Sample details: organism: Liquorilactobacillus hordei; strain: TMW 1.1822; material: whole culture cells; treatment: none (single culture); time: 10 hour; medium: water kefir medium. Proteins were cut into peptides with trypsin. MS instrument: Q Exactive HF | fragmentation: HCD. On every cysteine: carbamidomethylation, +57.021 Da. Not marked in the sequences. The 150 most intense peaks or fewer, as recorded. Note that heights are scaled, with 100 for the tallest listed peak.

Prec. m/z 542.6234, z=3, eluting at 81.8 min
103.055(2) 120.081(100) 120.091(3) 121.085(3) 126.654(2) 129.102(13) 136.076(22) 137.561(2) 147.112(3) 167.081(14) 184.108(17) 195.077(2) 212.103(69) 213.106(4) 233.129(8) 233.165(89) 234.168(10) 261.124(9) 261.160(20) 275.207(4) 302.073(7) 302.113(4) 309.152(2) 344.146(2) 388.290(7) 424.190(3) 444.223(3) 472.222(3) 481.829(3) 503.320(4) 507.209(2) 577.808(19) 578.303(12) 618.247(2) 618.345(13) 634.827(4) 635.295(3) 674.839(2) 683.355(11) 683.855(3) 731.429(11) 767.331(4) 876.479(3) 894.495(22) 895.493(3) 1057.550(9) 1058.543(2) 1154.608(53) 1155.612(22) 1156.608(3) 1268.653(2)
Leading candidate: FLPNPYYIDDLKK [very high, 99%]
Modified residues: none
Formula: C79H116N16O21
Precursor mass error: -1.1 ppm
Explained intensity: 89%
Bonds covered: 11 of 12
Organism: Liquorilactobacillus hordei
Annotation: {"120.081": "immonium F", "233.165": "a2", "212.103": "PN internal", "1154.608": "y9", "894.495": "y7", "1155.612": "y9 13C", "136.076": "immonium Y", "261.160": "b2", "577.808": "y9(2+)", "184.108": "PN-28 internal", "129.102": "y1-18", "618.345": "y5", "683.355": "y11(2+)", "731.429": "y6", "234.168": "a2 13C", "261.124": "PY internal", "1057.550": "y8", "233.129": "PY-28 internal", "388.290": "y3", "213.106": "PN internal 13C", "275.207": "y2", "634.827": "y10(2+)", "503.320": "y4", "895.493": "y7 13C", "683.855": "y11(2+) 13C", "121.085": "immonium F 13C", "147.112": "y1", "1156.608": "y9 13C2", "876.479": "y7-18", "674.839": "y11-17(2+)", "344.146": "IDD internal", "1268.653": "y10", "507.209": "YIDD internal"}